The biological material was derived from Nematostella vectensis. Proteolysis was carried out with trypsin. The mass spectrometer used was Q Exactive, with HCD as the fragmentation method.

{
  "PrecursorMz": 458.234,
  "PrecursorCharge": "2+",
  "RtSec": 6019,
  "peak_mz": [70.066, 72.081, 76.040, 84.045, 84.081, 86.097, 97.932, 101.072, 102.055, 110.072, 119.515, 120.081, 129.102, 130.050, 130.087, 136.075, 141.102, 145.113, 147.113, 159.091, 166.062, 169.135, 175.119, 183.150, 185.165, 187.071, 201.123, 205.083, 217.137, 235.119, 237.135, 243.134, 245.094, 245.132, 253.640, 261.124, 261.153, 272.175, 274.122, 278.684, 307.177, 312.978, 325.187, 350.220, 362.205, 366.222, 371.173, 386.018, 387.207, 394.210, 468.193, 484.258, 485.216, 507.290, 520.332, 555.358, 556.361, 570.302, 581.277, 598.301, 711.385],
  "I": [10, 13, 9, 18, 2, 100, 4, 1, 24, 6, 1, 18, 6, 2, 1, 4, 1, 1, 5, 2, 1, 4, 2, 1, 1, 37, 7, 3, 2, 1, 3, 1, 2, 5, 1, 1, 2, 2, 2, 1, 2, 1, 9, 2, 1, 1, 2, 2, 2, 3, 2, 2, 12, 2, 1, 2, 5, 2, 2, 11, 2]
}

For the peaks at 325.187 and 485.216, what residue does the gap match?
Gap 160.029: cysteine (C) with carbamidomethylation, residue mass 160.031.

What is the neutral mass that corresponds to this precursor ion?
914.453 Da, the result of (m/z minus 1.00728) times 2.

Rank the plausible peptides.
NPIC[+57.0215]LLEG, 0.95

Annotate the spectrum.
  70.066 imm(P)
  76.040 y1
  84.045 imm(E-H2O)
  86.097 imm(L/I)
  102.055 imm(E)
  187.071 y2-H2O
  205.083 y2
  243.134 internal-LE
  274.122 internal-IC[+57.0215]
  307.177 b3-H2O
  325.187 b3
  371.173 internal-PIC[+57.0215]
  387.207 internal-IC[+57.0215]L
  468.193 b4-NH3
  484.258 internal-PIC[+57.0215]L
  485.216 b4
  570.302 a5
  581.277 b5-NH3
  598.301 b5
  711.385 b6

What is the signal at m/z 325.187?
Assignment for m/z 325.187: b3, i.e. the first 3 residues (NPI), charge 1+.

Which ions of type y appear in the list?
y1 and y2.